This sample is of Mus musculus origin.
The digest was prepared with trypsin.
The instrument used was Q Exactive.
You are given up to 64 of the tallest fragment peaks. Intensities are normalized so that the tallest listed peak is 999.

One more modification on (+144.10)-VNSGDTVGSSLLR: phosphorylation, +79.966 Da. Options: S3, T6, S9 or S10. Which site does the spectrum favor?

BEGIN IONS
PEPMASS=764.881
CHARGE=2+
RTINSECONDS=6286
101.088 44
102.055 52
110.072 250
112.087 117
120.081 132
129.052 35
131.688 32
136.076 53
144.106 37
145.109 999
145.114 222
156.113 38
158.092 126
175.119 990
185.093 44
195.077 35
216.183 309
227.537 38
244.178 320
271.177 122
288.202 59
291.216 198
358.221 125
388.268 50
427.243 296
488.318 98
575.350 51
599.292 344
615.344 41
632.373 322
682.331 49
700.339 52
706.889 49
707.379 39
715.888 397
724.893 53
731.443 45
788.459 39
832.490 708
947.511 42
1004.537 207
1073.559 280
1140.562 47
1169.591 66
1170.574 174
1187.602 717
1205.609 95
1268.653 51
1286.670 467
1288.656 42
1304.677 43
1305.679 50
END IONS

S3 carries the modification: (+144.10)-VNS(+79.97)GDTVGSSLLR. Compatible with y8+ at 832.490, y9+ at 947.511 and y10+ at 1004.537: S3. Not compatible: T6. y6+ at 632.373, y8+ at 832.490 and y10+ at 1004.537: consistent with S3, not with S9. The observation of y6+ at 632.373, y8+ at 832.490 and y10+ at 1004.537 is consistent with S3 and inconsistent with S10.

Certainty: very high
Peak labels: 175.12 [y1+], 288.20 [y2+], 488.32 [y4+], 575.35 [y5+], 632.37 [y6+], 731.44 [y7+], 832.49 [y8+], 947.51 [y9+], 1004.54 [y10+], 244.18 [b1+], 358.22 [b2+], 158.09 [y1-NH3+], 271.18 [y2-NH3+], 615.34 [y6-NH3+], 1073.56 [y11-H3PO4+], 1187.60 [y12-H3PO4+], 427.24 [b3-H3PO4+], 599.29 [b5-H3PO4+], 700.34 [b6-H3PO4+], 216.18 [a1+], 715.89 [precursor-H3PO4++], 112.09 [R-NH3 immonium], 145.11 [intact tag]